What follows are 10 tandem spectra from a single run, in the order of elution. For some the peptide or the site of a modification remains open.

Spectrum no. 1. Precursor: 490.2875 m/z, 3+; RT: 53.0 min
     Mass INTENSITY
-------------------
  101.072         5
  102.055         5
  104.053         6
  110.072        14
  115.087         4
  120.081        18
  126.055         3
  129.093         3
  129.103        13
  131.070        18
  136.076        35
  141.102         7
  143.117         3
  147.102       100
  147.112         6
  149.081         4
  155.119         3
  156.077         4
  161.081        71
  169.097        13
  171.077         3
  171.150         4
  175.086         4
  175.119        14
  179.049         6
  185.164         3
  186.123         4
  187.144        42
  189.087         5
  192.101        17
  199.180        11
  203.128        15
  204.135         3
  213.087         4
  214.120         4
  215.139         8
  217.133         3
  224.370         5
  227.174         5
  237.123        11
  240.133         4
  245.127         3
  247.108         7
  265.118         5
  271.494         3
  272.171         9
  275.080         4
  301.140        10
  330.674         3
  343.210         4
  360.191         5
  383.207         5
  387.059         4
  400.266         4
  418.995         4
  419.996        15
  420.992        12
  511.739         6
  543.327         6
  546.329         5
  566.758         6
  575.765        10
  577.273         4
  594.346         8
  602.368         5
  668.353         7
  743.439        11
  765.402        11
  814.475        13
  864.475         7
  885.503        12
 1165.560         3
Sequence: YTLLLNGVGHKPR isolated at M+1
Est. probability: 0.80
Labelled peaks: 175.119 [y1], 272.171 [y2], 400.266 [y3], 594.346 [y5], 864.475 [y8], 602.368 [y11 2+], 265.118 [b2], 247.108 [b2-H2O], 360.191 [b3-H2O], 237.123 [a2], 110.072 [immonium H], 136.076 [immonium Y]

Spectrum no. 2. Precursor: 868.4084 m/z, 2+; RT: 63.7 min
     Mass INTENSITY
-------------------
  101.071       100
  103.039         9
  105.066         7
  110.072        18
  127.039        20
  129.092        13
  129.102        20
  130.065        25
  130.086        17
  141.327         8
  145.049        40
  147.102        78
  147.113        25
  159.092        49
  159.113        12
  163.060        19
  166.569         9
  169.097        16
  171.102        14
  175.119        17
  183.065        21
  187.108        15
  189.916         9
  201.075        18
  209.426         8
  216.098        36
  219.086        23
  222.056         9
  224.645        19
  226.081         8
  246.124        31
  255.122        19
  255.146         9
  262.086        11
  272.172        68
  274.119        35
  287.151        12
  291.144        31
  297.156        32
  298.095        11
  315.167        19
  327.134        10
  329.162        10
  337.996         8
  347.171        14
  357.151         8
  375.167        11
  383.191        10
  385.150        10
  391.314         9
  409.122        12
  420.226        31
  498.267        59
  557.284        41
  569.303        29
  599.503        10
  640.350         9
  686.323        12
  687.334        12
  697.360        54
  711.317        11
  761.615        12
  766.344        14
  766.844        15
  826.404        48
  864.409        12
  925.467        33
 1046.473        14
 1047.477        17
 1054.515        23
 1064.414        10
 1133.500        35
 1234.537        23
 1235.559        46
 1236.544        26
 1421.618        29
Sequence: VSQWTSSC[Carbamidomethyl]LEHC[Carbamidomethyl]IK isolated at M+1
Est. probability: 0.99
Modified residues: carbamidomethylation on C8 and carbamidomethylation on C12
Backbone bonds with an ion: 9 of 13
Source protein: Dynein light chain Tctex1 (CHLRE_01g004250v5, O64980)
Species: Chlamydomonas reinhardtii
Labelled peaks: 147.113 [y1], 420.226 [y3], 557.284 [y4], 686.323 [y5], 1046.473 [y8], 1133.500 [y9], 1234.537 [y10], 187.108 [b2], 315.167 [b3], 129.102 [y1-H2O], 130.086 [y1-NH3], 766.344 [y12-NH3 2+], 169.097 [b2-H2O], 297.156 [b3-H2O], 159.113 [a2], 375.167 [internal WTS], 101.071 [immonium Q], 110.072 [immonium H], 159.092 [immonium W], 766.844 [y12-NH3 2+ isotope], 1047.477 [y8 isotope]

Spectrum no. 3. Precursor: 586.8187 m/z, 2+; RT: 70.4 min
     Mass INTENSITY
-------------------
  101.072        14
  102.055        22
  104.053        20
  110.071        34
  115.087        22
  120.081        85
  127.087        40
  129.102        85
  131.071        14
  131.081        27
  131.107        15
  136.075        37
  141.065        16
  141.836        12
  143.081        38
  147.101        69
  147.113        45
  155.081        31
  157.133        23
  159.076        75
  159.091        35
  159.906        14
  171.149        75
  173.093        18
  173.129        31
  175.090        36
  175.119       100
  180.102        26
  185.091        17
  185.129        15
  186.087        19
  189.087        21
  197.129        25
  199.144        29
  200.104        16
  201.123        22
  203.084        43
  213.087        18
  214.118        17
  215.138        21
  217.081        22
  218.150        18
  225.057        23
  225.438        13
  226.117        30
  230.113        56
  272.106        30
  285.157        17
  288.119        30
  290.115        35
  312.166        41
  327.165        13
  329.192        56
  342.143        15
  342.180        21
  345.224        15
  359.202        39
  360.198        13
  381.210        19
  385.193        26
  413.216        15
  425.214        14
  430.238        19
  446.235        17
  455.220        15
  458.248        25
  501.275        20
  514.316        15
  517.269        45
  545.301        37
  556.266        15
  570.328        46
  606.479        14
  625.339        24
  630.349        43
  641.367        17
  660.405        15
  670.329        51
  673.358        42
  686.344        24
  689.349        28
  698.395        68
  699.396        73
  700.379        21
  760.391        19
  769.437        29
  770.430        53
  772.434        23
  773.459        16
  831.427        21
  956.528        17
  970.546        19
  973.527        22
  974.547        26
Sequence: AMSLAGAGALPGR isolated at M+1
Est. probability: 0.99
Modified residues: none
Backbone bonds with an ion: 8 of 12
Source protein: Uncharacterized protein (CHLRE_06g308000v5, A0A2K3DRH4)
Species: Chlamydomonas reinhardtii
Labelled peaks: 175.119 [y1], 329.192 [y3], 570.328 [y6], 641.367 [y7], 698.395 [y8], 769.437 [y9], 203.084 [b2], 290.115 [b3], 312.166 [y3-NH3], 272.106 [b3-H2O], 385.193 [b4-H2O], 175.090 [a2], 104.053 [immonium M], 699.396 [y8 isotope]

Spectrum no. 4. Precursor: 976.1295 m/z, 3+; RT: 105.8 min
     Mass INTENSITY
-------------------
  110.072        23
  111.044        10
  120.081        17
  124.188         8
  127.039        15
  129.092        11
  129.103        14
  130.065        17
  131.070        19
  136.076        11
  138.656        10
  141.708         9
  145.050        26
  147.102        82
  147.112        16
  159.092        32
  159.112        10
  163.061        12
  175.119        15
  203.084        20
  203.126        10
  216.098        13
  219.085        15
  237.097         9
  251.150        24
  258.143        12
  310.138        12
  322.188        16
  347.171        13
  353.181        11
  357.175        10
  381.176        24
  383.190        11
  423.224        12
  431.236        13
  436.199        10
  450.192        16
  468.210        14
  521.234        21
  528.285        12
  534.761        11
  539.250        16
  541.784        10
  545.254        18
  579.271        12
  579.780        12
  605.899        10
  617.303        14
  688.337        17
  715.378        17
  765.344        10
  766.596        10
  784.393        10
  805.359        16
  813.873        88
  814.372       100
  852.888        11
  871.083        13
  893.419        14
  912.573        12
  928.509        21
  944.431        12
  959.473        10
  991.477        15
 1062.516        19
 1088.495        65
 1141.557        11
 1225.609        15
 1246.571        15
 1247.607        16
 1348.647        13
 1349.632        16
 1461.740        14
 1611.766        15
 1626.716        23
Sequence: MAVEQALGGASAAAAPPDASAPSTDAGEAAGGR isolated at M+1
Est. probability: 0.90
Modified residues: none
Backbone bonds with an ion: 9 of 32
Source protein: Uncharacterized protein (CHLRE_16g656200v5, A0A2K3CT72)
Species: Chlamydomonas reinhardtii
Labelled peaks: 175.119 [y1], 431.236 [y5], 617.303 [y7], 688.337 [y8], 1088.495 [y12], 1246.571 [y14], 765.344 [y17 2+], 1626.716 [y18], 813.873 [y18 2+], 203.084 [b2], 805.359 [y18-NH3 2+], 216.098 [internal GAS], 310.138 [internal PPD], 357.175 [internal VEQ], 381.176 [internal APPD], 468.210 [internal PPDAS], 539.250 [internal PPDASA], 814.372 [y18 2+ isotope]

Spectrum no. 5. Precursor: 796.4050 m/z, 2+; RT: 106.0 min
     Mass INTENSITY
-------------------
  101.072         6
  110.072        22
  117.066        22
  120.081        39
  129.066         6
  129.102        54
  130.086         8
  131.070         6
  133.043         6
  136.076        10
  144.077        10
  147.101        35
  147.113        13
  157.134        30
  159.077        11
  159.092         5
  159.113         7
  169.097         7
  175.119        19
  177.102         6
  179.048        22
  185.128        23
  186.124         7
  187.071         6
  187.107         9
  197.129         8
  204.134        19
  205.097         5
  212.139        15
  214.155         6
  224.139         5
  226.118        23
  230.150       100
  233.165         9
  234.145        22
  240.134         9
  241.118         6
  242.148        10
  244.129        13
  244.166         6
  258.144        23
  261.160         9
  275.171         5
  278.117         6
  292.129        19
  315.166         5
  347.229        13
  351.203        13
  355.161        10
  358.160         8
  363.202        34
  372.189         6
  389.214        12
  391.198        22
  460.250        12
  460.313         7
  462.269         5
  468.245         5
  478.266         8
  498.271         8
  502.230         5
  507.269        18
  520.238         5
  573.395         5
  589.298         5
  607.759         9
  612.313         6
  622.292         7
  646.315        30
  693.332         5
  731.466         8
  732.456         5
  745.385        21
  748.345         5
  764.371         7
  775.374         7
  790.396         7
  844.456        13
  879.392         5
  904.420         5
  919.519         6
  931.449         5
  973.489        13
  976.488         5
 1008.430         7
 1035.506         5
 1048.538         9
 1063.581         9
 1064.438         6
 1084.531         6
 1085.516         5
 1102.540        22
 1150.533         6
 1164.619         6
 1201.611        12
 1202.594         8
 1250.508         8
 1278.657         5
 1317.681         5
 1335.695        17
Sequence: VSGFVEEVVGEANQK
Est. probability: 0.99
Modified residues: none
Backbone bonds with an ion: 13 of 14
Source protein: Uncharacterized protein (CHLRE_10g458600v5, A0A2K3DBQ1)
Species: Chlamydomonas reinhardtii
Cleavage: one end was not made by the enzyme
Labelled peaks: 147.113 [y1], 275.171 [y2], 389.214 [y3], 460.250 [y4], 589.298 [y5], 646.315 [y6], 745.385 [y7], 844.456 [y8], 973.489 [y9], 1102.540 [y10], 1201.611 [y11], 187.107 [b2], 244.129 [b3], 391.198 [b4], 748.345 [b7], 129.102 [y1-H2O], 130.086 [y1-NH3], 258.144 [y2-NH3], 372.189 [y3-NH3], 1084.531 [y10-H2O], 1085.516 [y10-NH3], 169.097 [b2-H2O], 226.118 [b3-H2O], 159.113 [a2], 363.202 [a4], 292.129 [internal SGF], 358.160 [internal VEE], 101.072 [immonium Q], 120.081 [immonium F]

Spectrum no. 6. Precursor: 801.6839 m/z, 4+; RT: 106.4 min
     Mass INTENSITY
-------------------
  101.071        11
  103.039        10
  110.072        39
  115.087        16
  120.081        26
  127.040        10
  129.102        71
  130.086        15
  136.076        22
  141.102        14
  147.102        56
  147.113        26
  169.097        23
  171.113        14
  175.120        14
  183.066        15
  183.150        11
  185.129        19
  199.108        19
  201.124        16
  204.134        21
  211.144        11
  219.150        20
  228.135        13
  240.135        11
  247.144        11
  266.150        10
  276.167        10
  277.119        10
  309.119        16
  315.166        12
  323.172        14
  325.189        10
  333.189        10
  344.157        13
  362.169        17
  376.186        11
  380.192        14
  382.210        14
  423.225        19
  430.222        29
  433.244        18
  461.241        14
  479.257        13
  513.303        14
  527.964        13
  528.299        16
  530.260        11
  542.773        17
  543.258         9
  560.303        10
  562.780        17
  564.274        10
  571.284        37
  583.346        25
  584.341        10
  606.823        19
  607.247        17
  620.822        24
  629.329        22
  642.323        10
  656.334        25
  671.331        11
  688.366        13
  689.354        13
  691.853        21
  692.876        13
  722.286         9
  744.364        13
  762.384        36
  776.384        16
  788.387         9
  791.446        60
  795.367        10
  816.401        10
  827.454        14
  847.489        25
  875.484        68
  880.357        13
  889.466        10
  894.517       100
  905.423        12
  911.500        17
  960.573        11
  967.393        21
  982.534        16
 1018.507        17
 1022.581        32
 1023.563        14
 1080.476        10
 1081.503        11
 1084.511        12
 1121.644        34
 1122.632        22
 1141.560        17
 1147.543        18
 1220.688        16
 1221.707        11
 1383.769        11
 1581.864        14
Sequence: TTHPPDLPPQGVAAAPAPTYVVQPGARPPTAK isolated at M+1
Est. probability: 0.99
Modified residues: none
Backbone bonds with an ion: 16 of 31
Source protein: Uncharacterized protein (CHLRE_12g555950v5, A0A2K3D5V4)
Species: Chlamydomonas reinhardtii
Labelled peaks: 147.113 [y1], 513.303 [y5], 894.517 [y9], 1022.581 [y10], 1121.644 [y11], 1220.688 [y12], 1383.769 [y13], 1581.864 [y15], 791.446 [y15 2+], 527.964 [y15 3+], 875.484 [y17 2+], 762.384 [b7], 430.222 [b8 2+], 542.773 [b10 2+], 1141.560 [b11], 571.284 [b11 2+], 620.822 [b12 2+], 656.334 [b13 2+], 691.853 [b14 2+], 129.102 [y1-H2O], 130.086 [y1-NH3], 201.124 [y2-NH3], 744.364 [b7-H2O], 562.780 [b11-NH3 2+], 228.135 [internal GVA], 240.135 [internal AAP], 266.150 [internal PAP], 323.172 [internal PPQ], 325.189 [internal VQP], 362.169 [internal PTY], 380.192 [internal PPQG], 382.210 [internal PQGV], 423.225 [internal PPDL], 461.241 [internal PTYV], 530.260 [internal PAPTY], 629.329 [internal PAPTYV], 688.366 [internal PTYVVQ], 101.071 [immonium Q], 110.072 [immonium H], 136.076 [immonium Y], 528.299 [y15 3+ isotope]

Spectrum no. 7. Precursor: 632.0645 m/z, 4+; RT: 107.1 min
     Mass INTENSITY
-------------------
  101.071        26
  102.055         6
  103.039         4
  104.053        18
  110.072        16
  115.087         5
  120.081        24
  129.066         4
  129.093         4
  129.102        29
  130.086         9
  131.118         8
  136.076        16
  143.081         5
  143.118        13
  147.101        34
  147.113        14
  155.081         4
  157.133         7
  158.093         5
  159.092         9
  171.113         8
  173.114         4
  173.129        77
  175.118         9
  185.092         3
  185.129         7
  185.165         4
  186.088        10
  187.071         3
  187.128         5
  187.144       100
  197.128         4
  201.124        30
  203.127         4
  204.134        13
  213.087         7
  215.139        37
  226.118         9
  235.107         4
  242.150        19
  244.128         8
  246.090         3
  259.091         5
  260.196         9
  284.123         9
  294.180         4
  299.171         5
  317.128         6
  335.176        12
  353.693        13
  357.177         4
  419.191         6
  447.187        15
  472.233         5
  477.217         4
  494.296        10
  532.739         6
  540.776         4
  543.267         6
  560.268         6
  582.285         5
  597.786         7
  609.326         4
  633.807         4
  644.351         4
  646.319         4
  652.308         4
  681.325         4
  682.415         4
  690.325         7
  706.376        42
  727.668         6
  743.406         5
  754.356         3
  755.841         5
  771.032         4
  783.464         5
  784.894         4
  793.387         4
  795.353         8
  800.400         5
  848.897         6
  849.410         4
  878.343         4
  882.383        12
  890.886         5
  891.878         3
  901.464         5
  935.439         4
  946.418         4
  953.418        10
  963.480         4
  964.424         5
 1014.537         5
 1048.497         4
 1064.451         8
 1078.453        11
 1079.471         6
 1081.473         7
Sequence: TLLQDKDSLMNALQASHDAHMGK isolated at M+1
Est. probability: 0.99
Modified residues: none
Backbone bonds with an ion: 14 of 22
Source protein: Dynein regulatory complex subunit 3 (DRC3, A8IVX2)
Species: Chlamydomonas reinhardtii
Labelled peaks: 147.113 [y1], 204.134 [y2], 335.176 [y3], 472.233 [y4], 543.267 [y5], 795.353 [y7], 882.383 [y8], 953.418 [y9], 477.217 [y9 2+], 1081.473 [y10], 597.786 [y11 2+], 690.325 [y13 2+], 755.841 [y14 2+], 215.139 [b2], 901.464 [b8], 1014.537 [b9], 793.387 [b22 3+], 129.102 [y1-H2O], 130.086 [y1-NH3], 1064.451 [y10-NH3], 532.739 [y10-NH3 2+], 681.325 [y13-H2O 2+], 197.128 [b2-H2O], 187.144 [a2], 299.171 [internal NAL], 317.128 [internal MNA], 357.177 [internal LQD], 447.187 [internal DSLM], 101.071 [immonium Q], 104.053 [immonium M], 110.072 [immonium H]

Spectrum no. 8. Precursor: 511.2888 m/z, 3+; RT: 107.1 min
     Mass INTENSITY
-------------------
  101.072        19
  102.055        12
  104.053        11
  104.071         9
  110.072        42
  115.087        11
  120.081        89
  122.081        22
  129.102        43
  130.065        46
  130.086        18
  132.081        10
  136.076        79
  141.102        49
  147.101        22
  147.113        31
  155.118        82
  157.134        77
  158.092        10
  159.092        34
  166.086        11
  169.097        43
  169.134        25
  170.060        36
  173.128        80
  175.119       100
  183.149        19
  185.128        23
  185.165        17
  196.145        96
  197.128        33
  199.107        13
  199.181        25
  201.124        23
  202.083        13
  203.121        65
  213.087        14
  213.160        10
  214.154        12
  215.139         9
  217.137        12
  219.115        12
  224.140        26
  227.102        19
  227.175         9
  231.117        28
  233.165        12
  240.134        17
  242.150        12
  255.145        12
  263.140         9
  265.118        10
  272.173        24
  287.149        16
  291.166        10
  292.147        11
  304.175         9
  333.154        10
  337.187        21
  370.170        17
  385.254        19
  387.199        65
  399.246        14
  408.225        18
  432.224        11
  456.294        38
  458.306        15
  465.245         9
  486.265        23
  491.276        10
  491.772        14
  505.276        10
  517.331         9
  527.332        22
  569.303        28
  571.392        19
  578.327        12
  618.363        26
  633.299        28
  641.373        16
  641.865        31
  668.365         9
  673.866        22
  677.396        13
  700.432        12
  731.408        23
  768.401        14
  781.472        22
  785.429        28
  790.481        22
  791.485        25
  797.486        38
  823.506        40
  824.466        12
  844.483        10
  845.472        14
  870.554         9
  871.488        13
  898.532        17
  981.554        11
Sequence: ALFRPITVM[Oxidation]VPDR isolated at M+1
Est. probability: 0.70
Labelled peaks: 175.119 [y1], 387.199 [y3], 486.265 [y4], 633.299 [y5], 673.866 [y11 2+], 185.128 [b2], 158.092 [y1-NH3], 370.170 [y3-NH3], 569.303 [y5-CH4SO], 465.245 [y8-NH3 2+], 641.865 [y11-CH4SO 2+], 781.472 [b7-H2O], 157.134 [a2], 505.276 [p-NH3 3+], 104.053 [immonium M], 120.081 [immonium F]

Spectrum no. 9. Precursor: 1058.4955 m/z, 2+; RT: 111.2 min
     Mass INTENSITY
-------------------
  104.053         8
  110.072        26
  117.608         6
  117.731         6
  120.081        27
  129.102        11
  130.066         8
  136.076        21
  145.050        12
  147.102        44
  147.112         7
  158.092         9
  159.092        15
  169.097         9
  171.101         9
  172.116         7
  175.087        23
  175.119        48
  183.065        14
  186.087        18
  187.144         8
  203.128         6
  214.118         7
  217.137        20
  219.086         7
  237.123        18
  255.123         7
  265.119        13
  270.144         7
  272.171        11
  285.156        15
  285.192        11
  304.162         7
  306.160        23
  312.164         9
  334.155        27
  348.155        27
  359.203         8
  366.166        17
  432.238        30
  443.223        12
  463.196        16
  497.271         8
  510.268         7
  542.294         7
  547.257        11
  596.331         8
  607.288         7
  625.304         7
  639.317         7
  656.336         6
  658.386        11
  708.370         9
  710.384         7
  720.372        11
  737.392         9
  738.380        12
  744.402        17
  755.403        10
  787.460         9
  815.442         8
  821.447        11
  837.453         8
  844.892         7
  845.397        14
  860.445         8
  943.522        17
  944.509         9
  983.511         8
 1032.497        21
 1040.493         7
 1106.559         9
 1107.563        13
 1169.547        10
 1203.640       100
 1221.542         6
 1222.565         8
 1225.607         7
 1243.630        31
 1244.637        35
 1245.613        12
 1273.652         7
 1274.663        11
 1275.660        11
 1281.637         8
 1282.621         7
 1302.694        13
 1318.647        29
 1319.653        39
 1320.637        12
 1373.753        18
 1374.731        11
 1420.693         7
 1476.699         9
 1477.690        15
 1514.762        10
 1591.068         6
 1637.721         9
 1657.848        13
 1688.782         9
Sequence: TYTIC[Carbamidomethyl]GTPDYQ[Deamidated]APEVIMR
Est. probability: 0.95
Modified residues: carbamidomethylation on C5 and deamidation on Q11
Backbone bonds with an ion: 12 of 17
Source protein: cGMP-dependent protein kinase (CPKG1, Q695H0)
Species: Chlamydomonas reinhardtii
Labelled peaks: 175.119 [y1], 306.160 [y2], 744.402 [y6], 815.442 [y7], 1107.563 [y9], 1222.565 [y10], 1319.653 [y11], 1420.693 [y12], 1477.690 [y13], 1637.721 [y14], 265.119 [b2], 366.166 [b3], 158.092 [y1-NH3], 348.155 [b3-H2O], 237.123 [a2], 104.053 [immonium M], 136.076 [immonium Y]

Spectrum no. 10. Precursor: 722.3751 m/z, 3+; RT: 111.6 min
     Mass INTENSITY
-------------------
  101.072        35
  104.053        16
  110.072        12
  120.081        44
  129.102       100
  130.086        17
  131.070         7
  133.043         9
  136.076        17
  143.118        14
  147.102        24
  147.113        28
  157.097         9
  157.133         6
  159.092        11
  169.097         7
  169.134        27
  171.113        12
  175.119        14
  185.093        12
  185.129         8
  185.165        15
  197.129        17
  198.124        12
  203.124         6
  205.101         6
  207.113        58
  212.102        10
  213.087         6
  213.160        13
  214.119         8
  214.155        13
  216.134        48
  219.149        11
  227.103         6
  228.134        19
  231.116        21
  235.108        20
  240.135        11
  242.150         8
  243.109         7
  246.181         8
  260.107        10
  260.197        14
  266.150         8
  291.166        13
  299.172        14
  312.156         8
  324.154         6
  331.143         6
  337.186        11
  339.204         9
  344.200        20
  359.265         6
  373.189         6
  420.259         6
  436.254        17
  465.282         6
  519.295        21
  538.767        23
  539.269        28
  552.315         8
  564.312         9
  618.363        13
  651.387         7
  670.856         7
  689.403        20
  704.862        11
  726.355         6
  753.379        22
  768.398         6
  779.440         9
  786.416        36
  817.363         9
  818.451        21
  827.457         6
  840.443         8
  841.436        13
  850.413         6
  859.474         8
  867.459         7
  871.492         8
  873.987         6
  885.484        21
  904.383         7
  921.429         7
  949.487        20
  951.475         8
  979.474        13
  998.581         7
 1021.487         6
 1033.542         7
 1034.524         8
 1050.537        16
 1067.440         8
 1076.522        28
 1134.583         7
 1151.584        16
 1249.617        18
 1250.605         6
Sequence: SFSKPPAAVQTTMEAVC[Carbamidomethyl]VLK isolated at M+1
Est. probability: 0.70
Lower-ranked matches: SFSKPPAAVQ[Deamidated]TTMEAVC[Carbamidomethyl]VLK (confidence 0.15)
Source protein: AAA+ ATPase domain-containing protein (CHLRE_14g627576v5, A0A2K3CYE9)
Species: Chlamydomonas reinhardtii
Labelled peaks (top candidate): 147.113 [y1], 260.197 [y2], 359.265 [y3], 519.295 [y4], 618.363 [y5], 689.403 [y6], 818.451 [y7], 949.487 [y8], 1050.537 [y9], 1151.584 [y10], 235.108 [b2], 786.416 [b8], 885.484 [b9], 129.102 [y1-H2O], 130.086 [y1-NH3], 768.398 [b8-H2O], 207.113 [a2], 240.135 [internal PAA], 242.150 [internal AAV], 266.150 [internal PPA], 299.172 [internal AVQ], 331.143 [internal AVC[Carbamidomethyl]], 337.186 [internal PPAA], 339.204 [internal PAAV], 373.189 [internal C[Carbamidomethyl]VL], 436.254 [internal PPAAV], 564.312 [internal PPAAVQ], 101.072 [immonium Q], 104.053 [immonium M], 120.081 [immonium F], 133.043 [immonium C(cam)]

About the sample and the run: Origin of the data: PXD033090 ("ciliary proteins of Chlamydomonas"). The sample was prepared from Chlamydomonas reinhardtii. Experimental condition: strain: 21gr (CC-1690, mt+); genotype: wild type; material: cilia. Digestion was done with trypsin. Instrument: Q Exactive HF; fragmentation: HCD.